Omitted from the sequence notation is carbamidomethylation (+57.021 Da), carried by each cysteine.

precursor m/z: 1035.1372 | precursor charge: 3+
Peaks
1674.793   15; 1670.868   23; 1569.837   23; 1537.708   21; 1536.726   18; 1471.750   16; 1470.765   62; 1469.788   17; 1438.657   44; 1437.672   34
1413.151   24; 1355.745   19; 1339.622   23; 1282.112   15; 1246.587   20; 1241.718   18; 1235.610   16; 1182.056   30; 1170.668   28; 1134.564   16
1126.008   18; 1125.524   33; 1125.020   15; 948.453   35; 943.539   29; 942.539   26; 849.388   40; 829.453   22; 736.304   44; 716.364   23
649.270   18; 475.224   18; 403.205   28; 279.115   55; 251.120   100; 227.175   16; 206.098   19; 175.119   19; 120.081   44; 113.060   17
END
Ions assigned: {"y1": 175.119, "y3": 403.205, "y5": 649.270, "y6": 736.304, "y7": 849.388, "y8": 948.453, "y10": 1134.564, "y11": 1235.610, "y13": 1437.672, "y14": 1536.726, "y20 2+": 1125.524, "y21 2+": 1182.056, "y22 2+": 1246.587, "y23 2+": 1282.112, "y24 2+": 1339.622, "y25 2+": 1413.151, "b2": 279.115, "a2": 251.120, "imm F": 120.081}
Putative peptide: MFFDAELSQMQ[Deamidated]THVSDTSVVLSMDNNR, 40%; alternatively MFFDAELSQ[Deamidated]MQTHVSDTSVVLSMDNNR, 35%
Too few site-determining ions to place the modification firmly.

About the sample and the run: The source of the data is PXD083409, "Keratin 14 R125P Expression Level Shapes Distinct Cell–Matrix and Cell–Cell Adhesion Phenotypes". Taxonomy: Homo sapiens. The sample: material: integrin adhesion complexes from keratinocytes; time: 72 h culture; extract: DTBP-crosslinked integrin adhesion complex isolation, in-gel trypsin digestion. The peptides result from digestion with trypsin. Measured on Q Exactive HF.